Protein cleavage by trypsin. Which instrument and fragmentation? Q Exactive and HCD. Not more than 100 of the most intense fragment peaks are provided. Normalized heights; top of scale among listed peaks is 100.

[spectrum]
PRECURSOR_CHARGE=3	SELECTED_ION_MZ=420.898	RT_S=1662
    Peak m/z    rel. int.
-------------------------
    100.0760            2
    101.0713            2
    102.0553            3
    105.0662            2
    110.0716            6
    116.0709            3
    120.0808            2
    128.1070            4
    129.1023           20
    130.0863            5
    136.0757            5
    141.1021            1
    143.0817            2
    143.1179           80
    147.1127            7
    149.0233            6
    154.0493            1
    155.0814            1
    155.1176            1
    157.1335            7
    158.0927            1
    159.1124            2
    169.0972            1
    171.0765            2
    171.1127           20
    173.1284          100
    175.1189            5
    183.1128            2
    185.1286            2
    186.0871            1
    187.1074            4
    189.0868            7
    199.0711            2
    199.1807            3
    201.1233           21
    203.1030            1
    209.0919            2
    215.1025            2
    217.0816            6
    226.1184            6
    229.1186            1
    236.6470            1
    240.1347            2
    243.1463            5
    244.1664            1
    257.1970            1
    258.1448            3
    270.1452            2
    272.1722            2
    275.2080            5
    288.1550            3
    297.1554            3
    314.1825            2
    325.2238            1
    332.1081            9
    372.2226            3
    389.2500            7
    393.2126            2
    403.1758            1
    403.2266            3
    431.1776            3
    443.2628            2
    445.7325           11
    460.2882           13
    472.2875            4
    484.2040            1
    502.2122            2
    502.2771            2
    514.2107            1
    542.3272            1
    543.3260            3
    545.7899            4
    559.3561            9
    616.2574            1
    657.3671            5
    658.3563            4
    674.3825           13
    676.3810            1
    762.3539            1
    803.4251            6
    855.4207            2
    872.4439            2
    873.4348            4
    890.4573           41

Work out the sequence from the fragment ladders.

The precursor is at m/z 420.898, its charge is 3+, and its neutral mass is 1259.672 Da.

y series, C-terminal residue first, counted from water plus a proton (19.018):
y1 147.1127: +128.0949 = K
y2 275.2080: +128.0953 = K
y3 389.2500: +114.0420 = N
y4 460.2882: +71.0382 = A
y5 559.3561: +99.0679 = V
y6 674.3825: +115.0264 = D
y7 803.4251: +129.0426 = E
y8 890.4573: +87.0322 = S
Gap between the last y ion and the whole peptide (MH+): 370.22 = an open gap

Take a proton (1.007) as the start and read the b series from the N-terminus:
b2 171.1127: +170.1054 = a gap that could be A + V, or G + L/I
b3 258.1448: +87.0321 = S
b? 872.4439: +614.2991 = an open gap
The whole peptide (MH+ - H2O) lies 370.22 above the last b ion, matching an open gap

Joining the ladders at b 258.1448 and y 890.4573: 113.08 = L/I

That gives {170.1054}SLSEDVANKK; these steps do not settle the rest. Mass does not tell L from I, so L stands for either.

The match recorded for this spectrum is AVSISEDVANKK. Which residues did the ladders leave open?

AV weighs 170.106, for the gap of 170.1054.
The peptide's calculated mass is 1259.672 Da.

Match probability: 0.99
Assignments:
int SI-28	173.1284
a2	143.1179
y8	890.4573
int SI	201.1233
y1-18	129.1023
b2	171.1127
y4	460.2882
y6	674.3825
y8^2	445.7325
y5	559.3561
int SED	332.1081
y3	389.2500
y1	147.1127
int SE-28	189.0868
int SE	217.0816
y7	803.4251
y2	275.2080
y1-17	130.0863
int NK	243.1463
y10^2	545.7899
int VS	187.1074
y8-17	873.4348
b3	258.1448
immonium E	102.0553
y3-17	372.2226
int SIS	288.1550
int SEDV	431.1776
b9	872.4439
b3-18	240.1347
int DV	215.1025
int SI-18	183.1128
int ANK	314.1825
int SIS-18	270.1452
int SE-18	199.0711
y7-18^2	393.2126
int VS-28	159.1124
y4-17	443.2628
y9^2	502.2771
int AN-28	158.0927
int VS-18	169.0972
y5-17	542.3272
int AN	186.0871
y2-18	257.1970